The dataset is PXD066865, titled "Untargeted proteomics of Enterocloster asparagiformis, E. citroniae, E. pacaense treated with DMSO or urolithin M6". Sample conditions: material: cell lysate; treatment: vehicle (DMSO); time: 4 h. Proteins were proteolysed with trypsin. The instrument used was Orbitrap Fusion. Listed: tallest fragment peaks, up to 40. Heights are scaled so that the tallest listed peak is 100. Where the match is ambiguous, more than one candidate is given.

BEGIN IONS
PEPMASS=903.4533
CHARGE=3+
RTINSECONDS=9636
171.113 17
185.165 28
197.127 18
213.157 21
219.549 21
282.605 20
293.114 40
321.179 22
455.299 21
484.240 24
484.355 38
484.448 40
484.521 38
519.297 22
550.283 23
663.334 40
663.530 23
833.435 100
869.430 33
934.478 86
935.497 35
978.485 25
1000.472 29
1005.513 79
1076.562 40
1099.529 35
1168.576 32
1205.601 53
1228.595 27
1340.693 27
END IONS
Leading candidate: VLEIDGGNAMVQLYEAATGINLDSSK
Estimated probability: 0.90
Modified residues: none | Theoretical neutral mass: 2707.3375 Da | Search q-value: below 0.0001 | Observed mass: 2707.338 Da
Explained peaks:
321.179  y3
663.334  y6
833.435  y8
934.478  y9
1005.513  y10
1076.562  y11
1205.601  y12
213.157  b2
869.430  b9
1000.472  b10
1099.529  b11
1340.693  b13
185.165  a2
171.113  int(GI)
293.114  int(YE)